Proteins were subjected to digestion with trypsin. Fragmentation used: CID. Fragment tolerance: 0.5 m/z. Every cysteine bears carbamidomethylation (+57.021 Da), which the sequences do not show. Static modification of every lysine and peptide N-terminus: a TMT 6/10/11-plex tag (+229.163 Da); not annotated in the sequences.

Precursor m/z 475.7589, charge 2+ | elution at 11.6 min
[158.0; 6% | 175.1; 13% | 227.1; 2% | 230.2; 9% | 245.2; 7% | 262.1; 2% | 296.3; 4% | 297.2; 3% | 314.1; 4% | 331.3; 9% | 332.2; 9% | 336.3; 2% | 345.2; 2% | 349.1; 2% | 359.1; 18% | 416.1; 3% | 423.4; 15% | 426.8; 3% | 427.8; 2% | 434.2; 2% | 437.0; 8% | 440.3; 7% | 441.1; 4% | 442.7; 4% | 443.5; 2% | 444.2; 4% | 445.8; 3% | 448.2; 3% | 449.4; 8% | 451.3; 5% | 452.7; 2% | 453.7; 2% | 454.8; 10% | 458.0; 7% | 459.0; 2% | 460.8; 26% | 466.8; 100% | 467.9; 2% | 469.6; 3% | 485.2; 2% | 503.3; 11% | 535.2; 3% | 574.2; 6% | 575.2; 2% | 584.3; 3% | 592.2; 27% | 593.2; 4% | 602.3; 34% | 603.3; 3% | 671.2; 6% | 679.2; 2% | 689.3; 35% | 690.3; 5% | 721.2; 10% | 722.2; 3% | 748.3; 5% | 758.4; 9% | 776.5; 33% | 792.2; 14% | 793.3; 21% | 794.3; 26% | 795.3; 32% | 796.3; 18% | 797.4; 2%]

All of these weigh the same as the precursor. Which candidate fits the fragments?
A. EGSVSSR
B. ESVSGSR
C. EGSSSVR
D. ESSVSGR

Pick A, EGSVSSR.

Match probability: 99%
Peak assignments:
mz,ion
175.1,y1
262.1,y2
349.1,y3
448.2,y4
535.2,y5
592.2,y6
359.1,b1
416.1,b2
503.3,b3
602.3,b4
689.3,b5
776.5,b6
158.0,y1-NH3
245.2,y2-NH3
332.2,y3-NH3
485.2,b3-H2O
584.3,b4-H2O
671.2,b5-H2O
758.4,b6-H2O
331.3,a1
748.3,a6
466.8,precursor-H2O(2+)
593.2,y6+i
603.3,b4+i
690.3,b5+i